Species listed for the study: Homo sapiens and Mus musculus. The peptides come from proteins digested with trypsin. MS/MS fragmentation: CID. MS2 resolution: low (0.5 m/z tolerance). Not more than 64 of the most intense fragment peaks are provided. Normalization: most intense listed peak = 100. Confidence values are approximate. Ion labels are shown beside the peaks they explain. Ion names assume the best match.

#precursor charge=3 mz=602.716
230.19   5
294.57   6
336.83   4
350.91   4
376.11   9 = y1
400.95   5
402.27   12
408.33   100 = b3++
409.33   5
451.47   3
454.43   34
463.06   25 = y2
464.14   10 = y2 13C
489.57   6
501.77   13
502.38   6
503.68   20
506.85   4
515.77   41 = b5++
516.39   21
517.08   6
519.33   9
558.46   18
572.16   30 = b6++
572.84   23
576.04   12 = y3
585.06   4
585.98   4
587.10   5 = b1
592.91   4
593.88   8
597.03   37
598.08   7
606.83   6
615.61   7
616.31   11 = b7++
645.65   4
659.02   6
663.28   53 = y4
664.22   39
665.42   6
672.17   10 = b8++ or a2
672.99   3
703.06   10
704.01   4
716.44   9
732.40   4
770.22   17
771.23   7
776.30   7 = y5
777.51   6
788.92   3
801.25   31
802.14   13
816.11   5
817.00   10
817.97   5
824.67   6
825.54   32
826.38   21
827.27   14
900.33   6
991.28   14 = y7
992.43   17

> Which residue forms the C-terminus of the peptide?
Lysine, K.

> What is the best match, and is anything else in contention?
[TMT6plex]-K[TMT6plex]LDSQISLSK[TMT6plex], very strong

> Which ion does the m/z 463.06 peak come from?
The ion observed at m/z 463.06 is y2. It represents the last 2 residues (SK), charge 1+.

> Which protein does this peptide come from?
LysM and putative peptidoglycan-binding domain-containing protein 1 (LYSMD1, Q96S90, Homo sapiens), residues 160 to 169; the same sequence is also encoded elsewhere (other genes: 1).

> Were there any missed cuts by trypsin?
The count is 1, after K1.

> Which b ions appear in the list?
b1, b3, b5, b6 and b7.